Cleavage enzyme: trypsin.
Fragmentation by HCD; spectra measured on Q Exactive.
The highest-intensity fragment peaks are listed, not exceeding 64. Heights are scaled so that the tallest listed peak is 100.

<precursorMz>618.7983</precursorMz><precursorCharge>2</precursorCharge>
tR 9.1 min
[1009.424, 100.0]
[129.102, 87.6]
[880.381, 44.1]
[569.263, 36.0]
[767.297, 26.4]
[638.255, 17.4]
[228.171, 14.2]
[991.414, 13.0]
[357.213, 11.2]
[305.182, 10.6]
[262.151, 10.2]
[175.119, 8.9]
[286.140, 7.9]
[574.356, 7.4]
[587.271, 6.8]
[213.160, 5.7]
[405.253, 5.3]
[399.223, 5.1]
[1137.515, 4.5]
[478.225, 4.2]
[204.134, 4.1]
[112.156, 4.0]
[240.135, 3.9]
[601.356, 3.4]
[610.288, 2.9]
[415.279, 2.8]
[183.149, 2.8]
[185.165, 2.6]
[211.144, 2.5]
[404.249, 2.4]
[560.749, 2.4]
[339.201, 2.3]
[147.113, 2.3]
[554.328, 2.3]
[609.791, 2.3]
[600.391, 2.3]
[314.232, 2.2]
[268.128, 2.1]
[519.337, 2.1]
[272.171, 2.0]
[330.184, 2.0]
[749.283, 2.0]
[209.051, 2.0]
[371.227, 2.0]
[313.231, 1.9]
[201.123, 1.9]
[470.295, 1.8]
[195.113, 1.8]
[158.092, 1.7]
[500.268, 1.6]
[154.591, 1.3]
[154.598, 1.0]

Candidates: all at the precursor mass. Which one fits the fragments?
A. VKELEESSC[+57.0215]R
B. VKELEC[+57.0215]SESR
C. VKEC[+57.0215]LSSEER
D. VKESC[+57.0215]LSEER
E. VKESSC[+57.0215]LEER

Select B (VKELEC[+57.0215]SESR).

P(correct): 0.99
Identified fragments: {"158.09": "y(1)-17", "175.12": "y(1)", "211.14": "b(2)-17", "228.17": "b(2)", "262.15": "y(2)", "339.20": "b(3)-18", "357.21": "b(3)", "371.23": "KEL internal", "470.30": "b(4)", "478.23": "y(4)", "500.27": "KELE internal", "560.75": "y(9)-17^2", "569.26": "y(9)^2", "609.79": "prec-18^2", "610.29": "prec-17^2", "638.26": "y(5)", "749.28": "y(6)-18", "767.30": "y(6)", "880.38": "y(7)", "991.41": "y(8)-18", "1009.42": "y(8)", "1137.52": "y(9)"}